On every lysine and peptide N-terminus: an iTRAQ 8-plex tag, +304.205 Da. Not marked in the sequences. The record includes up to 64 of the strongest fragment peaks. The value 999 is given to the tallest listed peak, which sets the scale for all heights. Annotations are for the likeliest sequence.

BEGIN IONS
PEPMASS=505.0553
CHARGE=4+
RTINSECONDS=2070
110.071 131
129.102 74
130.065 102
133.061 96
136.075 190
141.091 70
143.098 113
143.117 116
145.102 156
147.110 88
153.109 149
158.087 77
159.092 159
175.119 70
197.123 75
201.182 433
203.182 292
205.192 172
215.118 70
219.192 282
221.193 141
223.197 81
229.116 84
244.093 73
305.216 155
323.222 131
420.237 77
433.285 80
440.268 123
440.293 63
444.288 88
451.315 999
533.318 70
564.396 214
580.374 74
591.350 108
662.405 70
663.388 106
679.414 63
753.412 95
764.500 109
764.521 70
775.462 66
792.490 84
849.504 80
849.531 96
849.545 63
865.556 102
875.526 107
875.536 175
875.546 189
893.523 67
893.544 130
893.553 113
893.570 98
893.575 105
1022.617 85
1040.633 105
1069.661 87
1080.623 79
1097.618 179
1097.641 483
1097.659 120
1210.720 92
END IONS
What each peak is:
451.315: y1 +K
564.396: y2 +L
679.414: b3 +RFA
792.490: b4 +L
893.553: b5 +T
1040.633: b6 +F
1097.641: b7 +G
1210.720: b8 +L
663.388: b9^2 +D
591.350: b2-NH3
662.405: b3-NH3
775.462: b4-NH3
875.536: b5-H2O
1022.617: b6-H2O
1080.623: b7-NH3
764.500: a4
865.556: a5
Top candidate: RFALTFGLDQLK
Confidence in the match: highly likely
Lower-ranked matches: RFALTFGLDQIK - less likely
Modified residues: only the fixed ones
Formula: C80[13C]14H153N23[15N]2O23
Theoretical neutral mass: 2016.1982 Da

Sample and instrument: The sample comes from Felis catus. Conditions of this sample: time: 7 days post-infection. Proteolysis: trypsin. Measured on TripleTOF 5600.